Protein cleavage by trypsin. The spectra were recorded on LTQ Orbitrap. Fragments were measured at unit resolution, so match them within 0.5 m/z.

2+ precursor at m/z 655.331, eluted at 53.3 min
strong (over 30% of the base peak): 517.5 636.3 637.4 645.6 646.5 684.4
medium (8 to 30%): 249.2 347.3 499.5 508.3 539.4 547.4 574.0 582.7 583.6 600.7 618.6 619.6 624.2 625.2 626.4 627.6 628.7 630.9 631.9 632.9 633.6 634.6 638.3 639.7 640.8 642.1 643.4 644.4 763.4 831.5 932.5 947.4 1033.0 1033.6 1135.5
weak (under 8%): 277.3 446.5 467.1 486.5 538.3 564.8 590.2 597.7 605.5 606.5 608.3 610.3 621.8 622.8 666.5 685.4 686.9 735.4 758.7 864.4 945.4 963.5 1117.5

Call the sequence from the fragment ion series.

The uncharged mass of the precursor at m/z 655.331 (2+) is 1308.647 Da.

The y ladder begins at 19.018 (water plus a proton) and is read from the C-terminus:
y ion 347.3: +328.3 = a gap (residues unknown)
y ion 446.5: +99.2 = V
y ion 547.4: +100.9 = T
y ion 684.4: +137.0 = H
y ion 831.5: +147.1 = F
y ion 932.5: +101.0 = T
y ion 1033.6: +101.1 = T
Subtract the last y ion from the whole peptide (MH+): 276.1 = a gap, perhaps E + F, or E + M(+15.99), or L/I + Y

Stepping through the b ions from the N-terminus, beginning from a proton (1.007):
b2 277.3: +276.3 = a gap, perhaps E + F, or E + M(+15.99), or L/I + Y
b ion 763.4: +486.1 = a gap (residues unknown)
b ion 864.4: +101.0 = T
b ion 963.5: +99.1 = V
b ion 1135.5: +172.0 = a gap, perhaps A + T, or D + G
MH+ minus water minus the last b ion: 156.1 = R

The steps fix [276.3]TTFHTV[172.0]R, where a mass stands for residues that they leave open.

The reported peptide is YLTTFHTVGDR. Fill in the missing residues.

YL accounts for the 276.3 gap (calc. 276.147).
GD accounts for the 172.0 gap (calc. 172.048).
Whole peptide: calculated 1308.646 Da, measured 1308.647.

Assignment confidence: near certain
Identified fragments: [(249.2, "a2"), (277.3, "b2"), (347.3, "y3"), (446.5, "y4"), (517.5, "y9^2+"), (547.4, "y5"), (574.0, "y10^2+"), (608.3, "b5-H2O"), (646.5, "parent-H2O^2+"), (666.5, "y6-H2O"), (684.4, "y6"), (685.4, "y6 13C"), (735.4, "a6"), (763.4, "b6"), (831.5, "y7"), (864.4, "b7"), (932.5, "y8"), (945.4, "b8-H2O"), (963.5, "b8"), (1033.6, "y9"), (1117.5, "b10-H2O"), (1135.5, "b10")]